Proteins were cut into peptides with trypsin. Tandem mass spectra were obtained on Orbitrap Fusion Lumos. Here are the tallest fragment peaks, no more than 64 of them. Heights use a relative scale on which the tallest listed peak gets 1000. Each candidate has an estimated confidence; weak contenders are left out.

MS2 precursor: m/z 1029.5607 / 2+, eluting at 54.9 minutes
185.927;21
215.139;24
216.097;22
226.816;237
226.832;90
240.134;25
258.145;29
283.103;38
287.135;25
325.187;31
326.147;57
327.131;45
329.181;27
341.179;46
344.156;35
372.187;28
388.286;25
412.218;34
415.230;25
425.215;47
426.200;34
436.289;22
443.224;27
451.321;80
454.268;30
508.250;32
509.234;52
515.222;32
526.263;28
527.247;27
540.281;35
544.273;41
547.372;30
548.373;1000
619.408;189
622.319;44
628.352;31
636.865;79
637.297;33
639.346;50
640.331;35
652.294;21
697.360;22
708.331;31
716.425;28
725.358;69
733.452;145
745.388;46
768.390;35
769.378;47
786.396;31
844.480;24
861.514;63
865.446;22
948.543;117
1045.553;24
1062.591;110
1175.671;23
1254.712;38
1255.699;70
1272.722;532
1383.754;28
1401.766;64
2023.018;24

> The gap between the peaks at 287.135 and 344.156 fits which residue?
The two peaks differ by 57.021; this matches glycine (G), residue mass 57.021.

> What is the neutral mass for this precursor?
With 1.00728 as the proton mass, (m/z − 1.00728) × 2 = 2057.107 Da.

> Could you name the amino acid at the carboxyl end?
K, that is, lysine.

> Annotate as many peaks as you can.
451.321 = y(1)+ +K[TMTpro]; 548.373 = y(2)+ +P; 619.408 = y(3)+ +A; 733.452 = y(4)+ +N; 861.514 = y(5)+ +Q; 948.543 = y(6)+ +S; 1062.591 = y(7)+ +N; 1175.671 = y(8)+ +I; 1272.722 = y(9)+ +P; 636.865 = y(9)++; 1401.766 = y(10)+ +E; 287.135 = b(3)+ +ANT; 344.156 = b(4)+ +G; 443.224 = b(5)+ +V; 544.273 = b(6)+ +T; 786.396 = b(8)+ +LE; 716.425 = y(4)-NH3+; 844.480 = y(5)-NH3+; 1045.553 = y(7)-NH3+; 1254.712 = y(9)-H2O+; 1255.699 = y(9)-NH3+; 628.352 = y(9)-NH3++; 1383.754 = y(10)-H2O+; 326.147 = b(4)-H2O+; 327.131 = b(4)-NH3+; 425.215 = b(5)-H2O+; 426.200 = b(5)-NH3+; 526.263 = b(6)-H2O+; 527.247 = b(6)-NH3+; 639.346 = b(7)-H2O+; 640.331 = b(7)-NH3+; 768.390 = b(8)-H2O+; 769.378 = b(8)-NH3+; 865.446 = b(9)-H2O+; 415.230 = a(5)+; 215.139 = int(TL); 216.097 = int(NT); 240.134 = int(TGV-H2O); 258.145 = int(TGV); 325.187 = int(PIN); 372.187 = int(NTGV); 412.218 = int(PINS); 540.281 = int(PINSQ)

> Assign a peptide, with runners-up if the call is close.
ANTGVTLEPINSQNAPK[TMTpro] (0.99)

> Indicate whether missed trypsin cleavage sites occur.
Zero missed sites.

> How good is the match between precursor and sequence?
Taking 1029.5612 as the calculated m/z, the error equals -0.4 ppm.

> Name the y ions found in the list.
y1, y2, y3, y4, y5, y6, y7, y8, y9 and y10.

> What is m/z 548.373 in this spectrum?
At m/z 548.373 the ion is y(2)+, which denotes the last 2 residues (PK), charge 1+.